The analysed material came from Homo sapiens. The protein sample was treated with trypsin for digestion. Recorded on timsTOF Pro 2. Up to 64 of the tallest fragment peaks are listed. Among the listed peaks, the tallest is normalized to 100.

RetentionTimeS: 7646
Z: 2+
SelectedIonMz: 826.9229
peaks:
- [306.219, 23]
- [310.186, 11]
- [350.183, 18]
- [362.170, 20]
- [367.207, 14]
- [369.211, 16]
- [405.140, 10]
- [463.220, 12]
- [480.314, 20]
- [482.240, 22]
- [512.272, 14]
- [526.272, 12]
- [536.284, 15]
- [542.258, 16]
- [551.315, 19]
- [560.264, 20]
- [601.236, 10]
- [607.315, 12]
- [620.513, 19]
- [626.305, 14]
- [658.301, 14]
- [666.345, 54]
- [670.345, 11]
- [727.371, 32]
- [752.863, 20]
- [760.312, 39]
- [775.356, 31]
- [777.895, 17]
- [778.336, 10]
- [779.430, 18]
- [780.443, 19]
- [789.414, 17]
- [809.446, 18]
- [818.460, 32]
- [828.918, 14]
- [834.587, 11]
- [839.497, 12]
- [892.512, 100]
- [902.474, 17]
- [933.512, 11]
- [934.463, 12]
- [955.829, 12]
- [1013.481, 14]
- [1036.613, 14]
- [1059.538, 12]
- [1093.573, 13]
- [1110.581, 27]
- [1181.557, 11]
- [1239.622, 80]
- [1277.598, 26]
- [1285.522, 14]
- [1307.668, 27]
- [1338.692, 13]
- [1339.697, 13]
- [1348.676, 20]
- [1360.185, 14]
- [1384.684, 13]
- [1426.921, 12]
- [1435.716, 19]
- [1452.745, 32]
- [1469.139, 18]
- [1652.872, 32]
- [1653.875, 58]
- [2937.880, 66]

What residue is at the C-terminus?
It is lysine (K).

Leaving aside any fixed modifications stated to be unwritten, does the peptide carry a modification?
Yes, specifically dioxidation on W6.

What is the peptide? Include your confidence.
VTNVEW[Dioxidation]LLDALYGK (prob. 90%)

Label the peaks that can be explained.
{"y8": 892.512, "y10": 1239.622, "y6": 666.345, "y12": 1452.745, "y9": 1110.581, "y12-NH3": 1435.716, "y5": 551.315, "y7": 779.430, "y11 M+1": 1339.697, "y11": 1338.692, "internal DALY": 463.220}